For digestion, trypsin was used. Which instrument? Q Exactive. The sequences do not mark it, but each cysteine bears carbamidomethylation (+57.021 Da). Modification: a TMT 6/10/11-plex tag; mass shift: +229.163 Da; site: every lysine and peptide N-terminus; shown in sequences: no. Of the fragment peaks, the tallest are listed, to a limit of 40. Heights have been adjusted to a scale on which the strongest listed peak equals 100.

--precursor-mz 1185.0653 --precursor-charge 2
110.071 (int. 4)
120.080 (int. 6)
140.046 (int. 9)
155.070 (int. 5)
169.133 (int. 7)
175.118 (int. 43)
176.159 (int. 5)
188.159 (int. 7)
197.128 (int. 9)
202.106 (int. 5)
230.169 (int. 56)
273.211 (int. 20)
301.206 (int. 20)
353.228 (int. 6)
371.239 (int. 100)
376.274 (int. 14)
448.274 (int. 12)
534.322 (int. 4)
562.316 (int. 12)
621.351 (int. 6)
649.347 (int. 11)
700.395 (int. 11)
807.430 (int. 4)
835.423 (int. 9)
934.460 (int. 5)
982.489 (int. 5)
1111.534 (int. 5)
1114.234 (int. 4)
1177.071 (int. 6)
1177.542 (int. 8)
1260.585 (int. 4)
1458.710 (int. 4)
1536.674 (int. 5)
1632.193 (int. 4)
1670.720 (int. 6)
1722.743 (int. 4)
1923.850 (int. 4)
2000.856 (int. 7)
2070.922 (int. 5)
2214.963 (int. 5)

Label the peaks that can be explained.
  175.118 y1
  371.239 y3
  700.395 y6
  301.206 b1
  448.274 b2
  562.316 b3
  649.347 b4
  835.423 b5
  982.489 b6
  1111.534 b7
  353.228 y3-H2O
  273.211 a1
  534.322 a3
  621.351 a4
  807.430 a5
  169.133 PV-CO internal
  197.128 PV internal
  120.080 imm(F)
  230.169 whole tag

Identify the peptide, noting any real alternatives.
AFNSWFENAEEDLTDPVR (99%)

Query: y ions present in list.
y1, y3 and y6.

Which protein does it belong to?
EF-hand domain-containing protein (NEMVEDRAFT_v1g153193, A8DV03), residues 29 to 46.

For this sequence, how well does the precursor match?
Against the calculated m/z of 1185.0660, the error is -0.6 ppm.